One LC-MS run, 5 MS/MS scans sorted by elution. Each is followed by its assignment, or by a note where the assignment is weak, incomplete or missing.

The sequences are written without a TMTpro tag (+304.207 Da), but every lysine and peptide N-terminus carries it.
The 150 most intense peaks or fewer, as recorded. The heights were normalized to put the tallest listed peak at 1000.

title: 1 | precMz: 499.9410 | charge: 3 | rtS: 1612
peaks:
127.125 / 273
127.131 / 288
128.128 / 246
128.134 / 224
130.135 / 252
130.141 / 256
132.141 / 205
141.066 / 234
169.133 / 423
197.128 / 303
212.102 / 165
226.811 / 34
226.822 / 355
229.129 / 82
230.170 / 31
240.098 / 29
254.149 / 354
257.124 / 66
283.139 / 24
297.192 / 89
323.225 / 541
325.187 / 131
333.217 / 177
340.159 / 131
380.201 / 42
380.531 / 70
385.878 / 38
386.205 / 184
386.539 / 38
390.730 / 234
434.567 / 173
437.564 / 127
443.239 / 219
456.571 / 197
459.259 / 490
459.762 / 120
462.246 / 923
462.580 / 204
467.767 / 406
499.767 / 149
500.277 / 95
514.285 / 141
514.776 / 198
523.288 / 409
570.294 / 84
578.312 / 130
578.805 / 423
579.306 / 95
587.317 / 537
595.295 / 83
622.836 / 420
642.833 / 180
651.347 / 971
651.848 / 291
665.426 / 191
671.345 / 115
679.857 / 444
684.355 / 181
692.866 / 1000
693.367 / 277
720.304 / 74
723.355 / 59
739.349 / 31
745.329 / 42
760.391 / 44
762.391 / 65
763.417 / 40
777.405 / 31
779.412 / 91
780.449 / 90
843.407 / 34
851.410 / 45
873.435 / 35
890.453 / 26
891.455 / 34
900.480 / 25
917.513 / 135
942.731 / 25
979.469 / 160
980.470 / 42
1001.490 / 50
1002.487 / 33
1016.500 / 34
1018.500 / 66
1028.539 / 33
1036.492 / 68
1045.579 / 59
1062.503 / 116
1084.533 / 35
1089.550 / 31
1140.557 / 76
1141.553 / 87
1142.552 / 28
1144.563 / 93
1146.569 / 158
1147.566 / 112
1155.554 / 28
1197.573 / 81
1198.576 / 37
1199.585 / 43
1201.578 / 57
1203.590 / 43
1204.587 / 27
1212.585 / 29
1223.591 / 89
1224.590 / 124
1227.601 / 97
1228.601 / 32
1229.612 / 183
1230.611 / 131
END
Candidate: not identified

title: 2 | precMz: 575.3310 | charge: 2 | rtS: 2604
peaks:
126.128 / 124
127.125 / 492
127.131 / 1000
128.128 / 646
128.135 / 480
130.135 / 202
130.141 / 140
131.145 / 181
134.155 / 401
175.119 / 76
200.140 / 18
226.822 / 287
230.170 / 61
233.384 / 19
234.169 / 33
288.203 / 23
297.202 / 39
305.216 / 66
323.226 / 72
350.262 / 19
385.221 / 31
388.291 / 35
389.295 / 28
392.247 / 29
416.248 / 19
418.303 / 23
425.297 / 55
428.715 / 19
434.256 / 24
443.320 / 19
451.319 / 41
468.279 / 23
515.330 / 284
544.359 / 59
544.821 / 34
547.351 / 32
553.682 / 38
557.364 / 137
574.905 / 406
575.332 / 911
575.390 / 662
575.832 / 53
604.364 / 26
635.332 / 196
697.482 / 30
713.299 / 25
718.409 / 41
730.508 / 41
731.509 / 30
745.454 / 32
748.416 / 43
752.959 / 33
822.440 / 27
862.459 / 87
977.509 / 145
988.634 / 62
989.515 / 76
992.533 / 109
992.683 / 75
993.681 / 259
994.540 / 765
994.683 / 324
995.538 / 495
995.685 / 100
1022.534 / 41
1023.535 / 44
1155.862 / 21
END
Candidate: SQDLNLR
ID confidence: low, 60%
Not ruled out: anything else - low, 40%
Matched peaks:
126.13	tag reporter
127.13	tag reporter
127.13	tag reporter
128.13	tag reporter
128.14	tag reporter
130.14	tag reporter
130.14	tag reporter
131.15	tag reporter
134.16	tag reporter
175.12	y1
288.20	y2
305.22	tag ion
385.22	y3-NH3
392.25	b1
515.33	y4
575.33	precursor++
575.83	precursor++ isotope
635.33	b3
748.42	b4
862.46	b5

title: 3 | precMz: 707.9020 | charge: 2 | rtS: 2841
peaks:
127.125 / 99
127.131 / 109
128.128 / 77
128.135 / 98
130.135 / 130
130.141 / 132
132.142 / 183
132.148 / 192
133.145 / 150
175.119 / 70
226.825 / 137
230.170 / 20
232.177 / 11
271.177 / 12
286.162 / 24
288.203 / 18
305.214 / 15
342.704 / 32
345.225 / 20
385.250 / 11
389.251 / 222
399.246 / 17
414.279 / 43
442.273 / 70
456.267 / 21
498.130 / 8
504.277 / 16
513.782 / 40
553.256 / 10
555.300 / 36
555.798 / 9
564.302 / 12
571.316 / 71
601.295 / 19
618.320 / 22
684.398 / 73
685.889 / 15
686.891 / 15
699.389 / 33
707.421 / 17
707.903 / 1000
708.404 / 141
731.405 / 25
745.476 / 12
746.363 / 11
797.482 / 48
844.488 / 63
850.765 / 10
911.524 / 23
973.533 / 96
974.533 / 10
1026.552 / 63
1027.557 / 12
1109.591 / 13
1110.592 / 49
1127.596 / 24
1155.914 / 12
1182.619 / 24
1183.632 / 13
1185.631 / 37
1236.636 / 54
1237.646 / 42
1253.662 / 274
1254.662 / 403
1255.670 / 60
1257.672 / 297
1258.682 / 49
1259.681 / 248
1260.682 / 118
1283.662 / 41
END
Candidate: HELINDTIR
ID confidence: high, 99%
Mass error: -0.4 ppm
Matched peaks:
127.13	tag reporter
127.13	tag reporter
128.13	tag reporter
128.14	tag reporter
130.14	tag reporter
130.14	tag reporter
132.14	tag reporter
132.15	tag reporter
133.15	tag reporter
175.12	y1
271.18	y2-NH3
288.20	y2
305.21	tag ion
389.25	y3
399.25	b4++
414.28	a1
442.27	b1
456.27	b5++
504.28	y4
513.78	b6++
555.30	b7-H2O++
555.80	b7-H2O++ isotope
564.30	b7++
571.32	b2
601.30	y5-NH3
618.32	y5
684.40	b3
699.39	precursor-NH3++
707.90	precursor++
708.40	precursor++ isotope
731.41	y6
797.48	b4
844.49	y7
911.52	b5
973.53	y8
974.53	y8 isotope
1026.55	b6
1027.56	b6 isotope
1109.59	b7-H2O
1127.60	b7

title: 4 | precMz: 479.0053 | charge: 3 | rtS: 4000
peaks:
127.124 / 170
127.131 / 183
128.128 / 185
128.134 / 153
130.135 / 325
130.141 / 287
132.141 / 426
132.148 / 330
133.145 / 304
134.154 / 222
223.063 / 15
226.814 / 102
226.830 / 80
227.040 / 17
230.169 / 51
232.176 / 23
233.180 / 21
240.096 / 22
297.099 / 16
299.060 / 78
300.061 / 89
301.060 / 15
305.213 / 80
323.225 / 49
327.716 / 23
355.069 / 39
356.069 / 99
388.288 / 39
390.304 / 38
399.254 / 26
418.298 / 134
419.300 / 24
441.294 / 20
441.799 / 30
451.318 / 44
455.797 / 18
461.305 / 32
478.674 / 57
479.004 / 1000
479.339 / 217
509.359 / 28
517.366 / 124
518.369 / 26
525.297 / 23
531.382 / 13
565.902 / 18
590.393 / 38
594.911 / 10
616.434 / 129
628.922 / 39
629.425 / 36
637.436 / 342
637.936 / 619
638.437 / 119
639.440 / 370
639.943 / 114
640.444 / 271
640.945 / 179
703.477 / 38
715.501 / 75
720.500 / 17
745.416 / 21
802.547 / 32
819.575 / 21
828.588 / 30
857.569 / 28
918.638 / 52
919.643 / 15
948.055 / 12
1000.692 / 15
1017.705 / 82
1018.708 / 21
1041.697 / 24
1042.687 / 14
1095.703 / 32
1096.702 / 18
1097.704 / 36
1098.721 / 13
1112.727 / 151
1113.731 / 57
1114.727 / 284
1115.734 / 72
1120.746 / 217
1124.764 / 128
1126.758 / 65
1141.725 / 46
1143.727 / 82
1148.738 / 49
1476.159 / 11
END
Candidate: IVVVLKR
ID confidence: fairly high, 85%
Not ruled out: anything else - very low, 15%
Mass error: -0.2 ppm
Matched peaks:
127.12	tag reporter
127.13	tag reporter
128.13	tag reporter
128.13	tag reporter
130.14	tag reporter
130.14	tag reporter
132.14	tag reporter
132.15	tag reporter
133.15	tag reporter
134.15	tag reporter
305.21	tag ion
390.30	a1
418.30	b1
419.30	b1 isotope
479.00	precursor+++
479.34	precursor+++ isotope
509.36	y6++
517.37	b2
518.37	b2 isotope
590.39	y2-NH3
616.43	b3
703.48	y3-NH3
715.50	b4
720.50	y3
802.55	y4-NH3
819.58	y4
828.59	b5
918.64	y5
919.64	y5 isotope
1000.69	y6-NH3
1017.71	y6
1018.71	y6 isotope

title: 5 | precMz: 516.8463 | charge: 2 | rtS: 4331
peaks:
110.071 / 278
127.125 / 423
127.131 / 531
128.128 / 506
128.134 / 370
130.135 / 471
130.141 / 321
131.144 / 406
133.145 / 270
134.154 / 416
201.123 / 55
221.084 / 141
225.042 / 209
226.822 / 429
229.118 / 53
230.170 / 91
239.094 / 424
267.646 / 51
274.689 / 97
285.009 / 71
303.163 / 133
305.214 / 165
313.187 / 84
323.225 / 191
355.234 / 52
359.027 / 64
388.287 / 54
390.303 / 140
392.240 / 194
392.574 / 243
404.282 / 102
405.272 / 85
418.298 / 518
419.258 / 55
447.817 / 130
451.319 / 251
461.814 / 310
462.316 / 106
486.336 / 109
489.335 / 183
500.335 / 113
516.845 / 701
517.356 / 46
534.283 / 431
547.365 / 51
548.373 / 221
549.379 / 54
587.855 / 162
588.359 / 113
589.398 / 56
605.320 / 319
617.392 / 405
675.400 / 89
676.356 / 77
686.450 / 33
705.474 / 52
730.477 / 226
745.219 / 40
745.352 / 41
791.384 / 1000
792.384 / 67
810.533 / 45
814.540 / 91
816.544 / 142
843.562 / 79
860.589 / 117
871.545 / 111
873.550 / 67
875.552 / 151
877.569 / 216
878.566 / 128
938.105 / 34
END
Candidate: not identified

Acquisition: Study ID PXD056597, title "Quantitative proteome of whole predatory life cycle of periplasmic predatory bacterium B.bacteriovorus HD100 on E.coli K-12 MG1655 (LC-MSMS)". Species: Bdellovibrio bacteriovorus HD100. Cell pellets boiled in SDS/DTT, SP3 cleanup, trypsin digestion, TMTpro 18-plex labelling with pooled reference, high-pH reversed-phase prefractionation into 9 pools, nano-LC C18 DDA on Orbitrap with HCD. Recorded for this sample: strain: HD100 and K-12 MG1655; material: cell pellet; genotype: wild type; medium: Ca/HEPES buffer. Enzyme used for proteolysis: trypsin. Spectrometer: Orbitrap Fusion Lumos.